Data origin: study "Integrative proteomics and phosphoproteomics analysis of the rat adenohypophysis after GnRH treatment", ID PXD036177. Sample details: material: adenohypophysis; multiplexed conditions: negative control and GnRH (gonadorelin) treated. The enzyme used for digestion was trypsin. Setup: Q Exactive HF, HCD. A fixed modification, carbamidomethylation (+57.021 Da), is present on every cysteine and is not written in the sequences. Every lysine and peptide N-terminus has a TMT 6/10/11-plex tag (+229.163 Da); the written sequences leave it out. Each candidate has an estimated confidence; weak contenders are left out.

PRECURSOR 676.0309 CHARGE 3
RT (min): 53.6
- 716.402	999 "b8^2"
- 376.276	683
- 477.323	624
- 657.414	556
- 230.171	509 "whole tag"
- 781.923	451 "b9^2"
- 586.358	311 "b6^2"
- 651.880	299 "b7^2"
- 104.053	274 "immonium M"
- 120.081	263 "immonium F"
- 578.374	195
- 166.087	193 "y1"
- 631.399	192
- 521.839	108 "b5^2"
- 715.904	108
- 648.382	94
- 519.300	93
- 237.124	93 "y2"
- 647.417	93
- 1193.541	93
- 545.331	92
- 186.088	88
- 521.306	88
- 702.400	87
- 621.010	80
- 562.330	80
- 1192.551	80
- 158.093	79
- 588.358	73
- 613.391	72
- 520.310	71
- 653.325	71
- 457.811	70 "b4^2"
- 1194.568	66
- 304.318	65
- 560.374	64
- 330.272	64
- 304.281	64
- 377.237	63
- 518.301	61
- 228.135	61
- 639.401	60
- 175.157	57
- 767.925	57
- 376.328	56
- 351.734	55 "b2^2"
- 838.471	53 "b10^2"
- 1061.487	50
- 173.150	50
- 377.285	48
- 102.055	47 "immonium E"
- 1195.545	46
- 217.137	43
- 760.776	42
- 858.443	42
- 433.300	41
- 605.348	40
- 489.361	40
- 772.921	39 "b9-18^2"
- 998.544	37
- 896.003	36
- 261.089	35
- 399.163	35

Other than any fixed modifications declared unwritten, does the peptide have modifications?
The answer is no.

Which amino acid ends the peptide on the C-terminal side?
That is phenylalanine (F).

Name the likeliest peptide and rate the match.
KDVLQEMEMLNAF
Assignment confidence: 0.99
Competing matches: none found

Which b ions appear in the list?
b2, b4, b5, b6, b7, b8, b9 and b10.

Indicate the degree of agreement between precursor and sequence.
m/z (calc) = 676.0300; error = +1.4 ppm.

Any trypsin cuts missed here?
Yes; the enzyme missed 1, after K1.